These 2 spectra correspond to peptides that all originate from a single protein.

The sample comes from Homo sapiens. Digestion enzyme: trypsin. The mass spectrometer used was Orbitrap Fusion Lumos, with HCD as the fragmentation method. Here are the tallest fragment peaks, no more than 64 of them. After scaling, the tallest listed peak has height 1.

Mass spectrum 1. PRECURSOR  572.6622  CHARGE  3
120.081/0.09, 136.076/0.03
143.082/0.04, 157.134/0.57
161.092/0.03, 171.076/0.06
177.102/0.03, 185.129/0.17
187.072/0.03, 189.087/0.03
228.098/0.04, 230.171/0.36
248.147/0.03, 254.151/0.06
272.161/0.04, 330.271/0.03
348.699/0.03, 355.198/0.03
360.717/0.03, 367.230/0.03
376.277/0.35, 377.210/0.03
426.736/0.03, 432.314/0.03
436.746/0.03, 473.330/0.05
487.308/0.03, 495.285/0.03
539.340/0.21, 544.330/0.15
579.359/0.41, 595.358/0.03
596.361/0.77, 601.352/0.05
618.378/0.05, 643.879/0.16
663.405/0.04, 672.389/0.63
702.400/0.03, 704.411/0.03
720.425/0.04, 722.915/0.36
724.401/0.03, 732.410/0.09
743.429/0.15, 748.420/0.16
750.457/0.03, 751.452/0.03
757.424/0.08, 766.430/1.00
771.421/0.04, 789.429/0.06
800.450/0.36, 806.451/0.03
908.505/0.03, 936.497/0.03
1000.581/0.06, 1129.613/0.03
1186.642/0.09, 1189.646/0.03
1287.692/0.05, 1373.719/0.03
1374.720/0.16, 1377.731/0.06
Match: ALSTGEK[+229.1629]GFGYK[+229.1629] (confidence 0.99)
Fragment annotation: y_10(2+) 766.430, y_3 596.361, y_8(2+) 672.389, a_2 157.134, y_6(2+) 579.359, y_5 800.450, y_9(2+) 722.915, whole tag 230.171, y_1 376.277, y_2 539.340, b_2 185.129, y_7(2+) 643.879, y_4 743.429, int. GEK[+229.1629] 544.330, F immonium 120.081, y_10-H2O(2+) 757.424, b_3-H2O 254.151, int. ST-H2O 171.076, int. GEK[+229.1629]G 601.352, b_3 272.161, int. EK[+229.1629] 487.308, Y immonium 136.076, int. ST-CO 161.092, int. GE 187.072, int. ST 189.087, b_4-H2O 355.198

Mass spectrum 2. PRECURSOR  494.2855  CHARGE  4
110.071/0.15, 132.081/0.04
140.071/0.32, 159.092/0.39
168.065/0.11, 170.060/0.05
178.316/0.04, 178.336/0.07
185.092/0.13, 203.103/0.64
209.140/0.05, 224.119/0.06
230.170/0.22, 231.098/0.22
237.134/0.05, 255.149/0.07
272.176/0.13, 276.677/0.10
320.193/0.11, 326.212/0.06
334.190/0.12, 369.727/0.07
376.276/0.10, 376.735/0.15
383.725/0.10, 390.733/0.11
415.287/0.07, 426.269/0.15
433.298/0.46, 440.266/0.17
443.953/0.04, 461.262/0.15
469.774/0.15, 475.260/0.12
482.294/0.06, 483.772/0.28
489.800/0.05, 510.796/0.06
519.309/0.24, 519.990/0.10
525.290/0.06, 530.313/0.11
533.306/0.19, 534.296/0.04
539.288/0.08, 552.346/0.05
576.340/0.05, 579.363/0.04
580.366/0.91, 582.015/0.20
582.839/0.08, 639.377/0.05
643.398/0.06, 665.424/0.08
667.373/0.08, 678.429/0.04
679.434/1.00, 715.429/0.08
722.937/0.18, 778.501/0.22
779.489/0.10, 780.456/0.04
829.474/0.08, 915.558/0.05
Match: TEWLDGK[+229.1629]HVVFGK[+229.1629] (confidence 0.99)
Fragment annotation: y_4 679.434, y_3 580.366, a_2 203.103, y_2 433.298, W immonium 159.092, y_5 778.501, whole tag 230.170, b_2 231.098, y_11(3+) 582.015, y_9(2+) 722.937, H immonium 110.071, int. DGK[+229.1629] 530.313, y_10(3+) 519.990, y_1 376.276, y_8(2+) 665.424, int. DGK[+229.1629]H 667.373, y_2-H2O 415.287, int. LDGK[+229.1629] 643.398, y_9(3+) 482.294, int. HV 237.134, int. GK[+229.1629]H 552.346, y_6 915.558, int. HV-CO 209.140, y_8(3+) 443.953

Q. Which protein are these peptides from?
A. Peptidyl-prolyl cis-trans isomerase A (PPIA, P62937).

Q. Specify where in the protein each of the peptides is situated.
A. ALSTGEKGFGYK (38-49), TEWLDGKHVVFGK (119-131).

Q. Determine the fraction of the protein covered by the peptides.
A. Together they cover 25 out of 165 residues (15%).